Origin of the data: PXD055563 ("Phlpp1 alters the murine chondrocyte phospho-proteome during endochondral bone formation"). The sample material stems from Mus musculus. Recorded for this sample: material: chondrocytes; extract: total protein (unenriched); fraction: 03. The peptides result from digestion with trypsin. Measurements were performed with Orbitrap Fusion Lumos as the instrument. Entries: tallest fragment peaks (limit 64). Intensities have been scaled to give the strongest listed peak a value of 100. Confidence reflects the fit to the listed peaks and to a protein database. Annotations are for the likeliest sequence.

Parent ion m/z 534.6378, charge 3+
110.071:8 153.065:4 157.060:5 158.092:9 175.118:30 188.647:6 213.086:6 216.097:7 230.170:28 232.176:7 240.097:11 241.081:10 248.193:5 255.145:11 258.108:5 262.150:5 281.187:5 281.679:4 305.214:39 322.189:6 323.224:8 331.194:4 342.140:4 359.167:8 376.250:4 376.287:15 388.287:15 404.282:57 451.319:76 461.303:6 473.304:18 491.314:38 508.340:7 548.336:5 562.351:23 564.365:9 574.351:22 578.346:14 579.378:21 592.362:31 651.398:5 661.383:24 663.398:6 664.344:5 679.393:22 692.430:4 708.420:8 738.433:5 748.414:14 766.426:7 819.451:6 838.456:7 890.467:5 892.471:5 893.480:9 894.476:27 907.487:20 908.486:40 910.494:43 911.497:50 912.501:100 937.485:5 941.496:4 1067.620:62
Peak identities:
451.32 → y1
579.38 → y2
708.42 → y3
404.28 → b1
491.31 → b2
592.36 → b3
679.39 → b4
766.43 → b5
894.48 → b6
562.35 → y2-NH3
281.68 → y2-NH3 2+
819.45 → y4-NH3
473.30 → b2-H2O
574.35 → b3-H2O
661.38 → b4-H2O
748.41 → b5-H2O
376.29 → a1
564.37 → a3
651.40 → a4
738.43 → a5
305.21 → whole tag
Candidate: (+304.21)-VSTSSQEQK(+304.21)
Est. probability: 99%
Chemical formula: C55[13C]14H118N14[15N]4O24
Cleavages seen: 8 of 8
From protein: Zinc finger CCCH domain-containing protein 14 (Zc3h14, Q8BJ05)
Organism: Mus musculus
Observed mass: 1600.892 Da